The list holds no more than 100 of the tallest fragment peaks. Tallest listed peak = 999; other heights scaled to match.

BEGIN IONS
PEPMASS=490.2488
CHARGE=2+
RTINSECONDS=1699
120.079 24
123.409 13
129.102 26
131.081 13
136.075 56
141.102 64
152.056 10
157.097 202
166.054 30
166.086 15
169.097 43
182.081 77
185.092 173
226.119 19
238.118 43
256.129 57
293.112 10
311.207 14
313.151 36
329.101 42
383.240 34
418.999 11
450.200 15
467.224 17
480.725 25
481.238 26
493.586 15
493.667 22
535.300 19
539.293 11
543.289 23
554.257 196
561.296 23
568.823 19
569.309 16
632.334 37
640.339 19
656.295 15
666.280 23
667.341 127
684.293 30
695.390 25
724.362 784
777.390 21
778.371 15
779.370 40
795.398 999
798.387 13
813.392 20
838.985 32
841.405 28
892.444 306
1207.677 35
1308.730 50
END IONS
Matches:
* SPAGLSREY: 0.99
Modified residues: none | Molecular formula: C42H66N12O15 | Explained intensity: 81% | Backbone bonds with an ion: 7 of 8 | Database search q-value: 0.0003 | Source protein: GTP-binding protein Rit1 (RIT1, Q92963) | Location: 14-22 | Taxon: Homo sapiens | Precursor neutral mass: 978.483 Da
Identified fragments:
immonium Y: 136.08
internal PA-CO: 141.10
a2: 157.10
internal PA: 169.10
y1: 182.08
b2: 185.09
internal PAG: 226.12
b3-H2O: 238.12
b3: 256.13
y2-H2O: 293.11
b4: 313.15
y3-NH3: 450.20
y3: 467.22
parent-H2O 2+: 481.24
y4: 554.26
y5: 667.34
y6: 724.36
y7-H2O: 777.39
y7-NH3: 778.37
y7: 795.40
y8: 892.44

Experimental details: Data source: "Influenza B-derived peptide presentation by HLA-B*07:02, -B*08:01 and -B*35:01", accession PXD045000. Source organism: Homo sapiens. The study identifies influenza B virus peptides presented by HLA-B*07:02, -B*08:01 and -B*35:01, using C1R B-lymphoblastoid cells transfected with each allele, infected with influenza B or left uninfected, and profiling HLA class I immunopeptidomes. This deposit holds the uninfected C1R.B*07:02 and C1R.B*35:01 samples, each split into 9 peptide fraction pools. Sample conditions: strain: C1R.B*35:01; material: B-lymphoblastoid cells; genotype: transfected with HLA-B*35:01; treatment: uninfected; extract: HLA class I peptides immunopurified with W6/32 antibody; fraction: pool 1. Undigested sample; no protease applied. The instrument in this experiment was Q Exactive.